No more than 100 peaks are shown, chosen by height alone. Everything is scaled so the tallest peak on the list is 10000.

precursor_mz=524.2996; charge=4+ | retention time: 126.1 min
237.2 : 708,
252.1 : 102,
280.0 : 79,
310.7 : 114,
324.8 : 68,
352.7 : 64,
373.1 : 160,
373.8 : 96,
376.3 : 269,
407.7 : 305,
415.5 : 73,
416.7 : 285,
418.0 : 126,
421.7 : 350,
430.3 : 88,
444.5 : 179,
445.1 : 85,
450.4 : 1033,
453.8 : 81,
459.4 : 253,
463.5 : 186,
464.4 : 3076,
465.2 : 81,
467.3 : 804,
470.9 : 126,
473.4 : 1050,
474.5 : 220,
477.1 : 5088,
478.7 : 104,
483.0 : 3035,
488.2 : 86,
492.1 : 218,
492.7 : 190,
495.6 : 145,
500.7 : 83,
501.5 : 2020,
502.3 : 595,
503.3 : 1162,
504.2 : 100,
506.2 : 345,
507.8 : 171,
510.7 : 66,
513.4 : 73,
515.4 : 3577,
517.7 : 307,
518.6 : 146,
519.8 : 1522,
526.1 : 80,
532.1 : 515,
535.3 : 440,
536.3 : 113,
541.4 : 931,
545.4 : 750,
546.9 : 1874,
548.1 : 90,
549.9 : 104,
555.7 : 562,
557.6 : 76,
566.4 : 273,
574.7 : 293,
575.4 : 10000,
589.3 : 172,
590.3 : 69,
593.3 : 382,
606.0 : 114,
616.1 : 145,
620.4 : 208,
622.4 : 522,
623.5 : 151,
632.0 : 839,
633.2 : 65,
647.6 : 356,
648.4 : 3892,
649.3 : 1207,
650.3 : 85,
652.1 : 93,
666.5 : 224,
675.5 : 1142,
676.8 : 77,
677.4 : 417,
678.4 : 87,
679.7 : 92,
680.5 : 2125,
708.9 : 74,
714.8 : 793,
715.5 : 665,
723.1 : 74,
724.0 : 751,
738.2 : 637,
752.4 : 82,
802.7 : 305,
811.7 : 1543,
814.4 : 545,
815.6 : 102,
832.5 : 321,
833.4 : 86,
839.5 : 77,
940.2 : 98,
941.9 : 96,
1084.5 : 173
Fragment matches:
m/z 237.2: y2++
m/z 376.3: y1
m/z 473.4: y2 or a3
m/z 483.0: y12+++
m/z 501.5: b3
m/z 502.3: b3 isotope
m/z 503.3: y7++
m/z 519.8: parent-H2O++++
m/z 545.4: b9++
m/z 546.9: y8++
m/z 575.4: y9++
m/z 620.4: y3
m/z 632.0: y10++
m/z 648.4: b4
m/z 649.3: b4 isotope
m/z 675.5: y11++
m/z 677.4: y4
m/z 678.4: y4 isotope
m/z 724.0: y12++
m/z 738.2: b13++
m/z 811.7: b14++
m/z 814.4: b6-H2O
m/z 815.6: b6-H2O isotope
m/z 832.5: b6
m/z 833.4: b6 isotope
Candidate: (+229.16)-SIAFPSIGSGRN(+0.98)GFPK(+229.16)
Certainty: 0.95
Formula: C90[13C]8H154N22[15N]2O26
Calculated monoisotopic mass: 2093.1675 Da
Mass error: +0.8 ppm
Matched intensity: 54%
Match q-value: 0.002
Protein: Core histone macro-H2A.1 (MACROH2A1, O75367)
Protein's organism: Homo sapiens
Precursor neutral mass: 2093.169 Da
Residues whose order the peaks leave open: S1-A3, G10-N12

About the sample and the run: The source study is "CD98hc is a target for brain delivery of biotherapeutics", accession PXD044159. Species sampled: Homo sapiens. Digestion of the proteins employed trypsin. The measurements used Orbitrap Fusion as the mass spectrometer and CID for fragmentation. Fragments were measured at unit resolution, so match them within 0.5 m/z.